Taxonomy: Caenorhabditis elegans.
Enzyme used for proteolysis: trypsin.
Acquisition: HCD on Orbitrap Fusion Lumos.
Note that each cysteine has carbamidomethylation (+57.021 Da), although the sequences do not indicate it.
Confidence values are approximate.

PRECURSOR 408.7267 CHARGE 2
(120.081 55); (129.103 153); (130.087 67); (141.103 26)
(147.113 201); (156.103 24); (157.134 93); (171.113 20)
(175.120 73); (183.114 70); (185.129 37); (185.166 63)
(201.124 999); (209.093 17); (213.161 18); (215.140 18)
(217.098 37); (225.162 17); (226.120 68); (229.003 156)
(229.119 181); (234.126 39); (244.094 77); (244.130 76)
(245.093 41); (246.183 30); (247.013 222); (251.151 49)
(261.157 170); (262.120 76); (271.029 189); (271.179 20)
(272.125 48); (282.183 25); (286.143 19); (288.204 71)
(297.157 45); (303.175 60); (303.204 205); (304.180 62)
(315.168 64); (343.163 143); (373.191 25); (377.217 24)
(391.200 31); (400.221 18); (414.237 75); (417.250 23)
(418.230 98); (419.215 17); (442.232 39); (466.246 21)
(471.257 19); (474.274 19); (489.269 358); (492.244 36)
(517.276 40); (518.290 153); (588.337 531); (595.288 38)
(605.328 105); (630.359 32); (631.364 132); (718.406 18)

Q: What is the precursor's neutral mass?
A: 815.439 Da, found by subtracting 1.00728 from the m/z and multiplying the difference by 2.

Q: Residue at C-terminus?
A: Lysine (K).

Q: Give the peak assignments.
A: y(1) +K (147.113), y(2) +V (246.183), y(3) +G (303.204), y(4) +D (418.230), y(5) +A (489.269), y(6) +V (588.337), b(2) +DL (229.119), y(1)-H2O (129.103), y(1)-NH3 (130.087), y(4)-H2O (400.221), y(5)-H2O (471.257), a(2) (201.124), int. VA (171.113), int. LV-CO (185.166), int. LV (213.161), int. ADG (244.094), int. DGV (272.125), int. VAD (286.143), int. VADG (343.163)

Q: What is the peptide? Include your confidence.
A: DLVADGVK
Estimated confidence: 99%

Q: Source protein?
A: proline--tRNA ligase (pars-1, Q22620), residues 404 to 411.

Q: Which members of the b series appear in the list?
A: b2.

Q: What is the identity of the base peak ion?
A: The annotation at m/z 201.124 is a(2), which stands for the first 2 residues (DL), charge 1+, minus CO.